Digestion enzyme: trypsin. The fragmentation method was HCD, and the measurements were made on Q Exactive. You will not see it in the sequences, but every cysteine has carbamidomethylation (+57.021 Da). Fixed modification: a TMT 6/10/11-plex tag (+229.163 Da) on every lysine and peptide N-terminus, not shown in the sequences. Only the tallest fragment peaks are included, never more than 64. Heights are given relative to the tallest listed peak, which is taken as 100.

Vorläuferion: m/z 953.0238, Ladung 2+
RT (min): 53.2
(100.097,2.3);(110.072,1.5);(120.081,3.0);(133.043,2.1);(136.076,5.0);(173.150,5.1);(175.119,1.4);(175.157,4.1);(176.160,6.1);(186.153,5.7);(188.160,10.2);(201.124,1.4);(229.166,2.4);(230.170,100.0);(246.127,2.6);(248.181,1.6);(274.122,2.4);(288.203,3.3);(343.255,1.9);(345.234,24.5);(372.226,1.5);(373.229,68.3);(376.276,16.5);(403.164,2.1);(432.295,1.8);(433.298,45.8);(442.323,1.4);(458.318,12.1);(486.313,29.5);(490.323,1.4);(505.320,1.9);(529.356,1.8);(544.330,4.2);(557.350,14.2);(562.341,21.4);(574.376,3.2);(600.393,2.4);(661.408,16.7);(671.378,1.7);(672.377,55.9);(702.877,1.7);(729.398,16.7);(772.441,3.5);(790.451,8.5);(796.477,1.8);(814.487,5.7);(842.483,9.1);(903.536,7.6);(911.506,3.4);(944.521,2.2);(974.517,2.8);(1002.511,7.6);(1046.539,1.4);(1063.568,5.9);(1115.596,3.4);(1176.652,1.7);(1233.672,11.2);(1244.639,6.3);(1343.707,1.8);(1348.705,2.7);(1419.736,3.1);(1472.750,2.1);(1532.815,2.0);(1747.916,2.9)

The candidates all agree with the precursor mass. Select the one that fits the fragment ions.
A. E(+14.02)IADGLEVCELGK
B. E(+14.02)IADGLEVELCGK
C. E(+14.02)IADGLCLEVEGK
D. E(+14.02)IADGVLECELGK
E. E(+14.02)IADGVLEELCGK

It is C, E(+14.02)IADGLCLEVEGK.

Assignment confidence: 0.90
Peak labels: 376.276 = y(1) | 433.298 = y(2) | 562.341 = y(3) | 661.408 = y(4) | 790.451 = y(5) | 903.536 = y(6) | 1063.568 = y(7) | 1176.652 = y(8) | 1233.672 = y(9) | 1348.705 = y(10) | 1419.736 = y(11) | 1532.815 = y(12) | 373.229 = b(1) | 486.313 = b(2) | 557.350 = b(3) | 672.377 = b(4) | 729.398 = b(5) | 842.483 = b(6) | 1002.511 = b(7) | 1115.596 = b(8) | 1244.639 = b(9) | 1343.707 = b(10) | 1472.750 = b(11) | 544.330 = y(3)-H2O | 772.441 = y(5)-H2O | 1046.539 = y(7)-NH3 | 345.234 = a(1) | 458.318 = a(2) | 529.356 = a(3) | 814.487 = a(6) | 974.517 = a(7) | 246.127 = LC-CO internal | 274.122 = LC internal | 403.164 = CLE internal | 133.043 = imm(C(cam)) | 230.170 = intact tag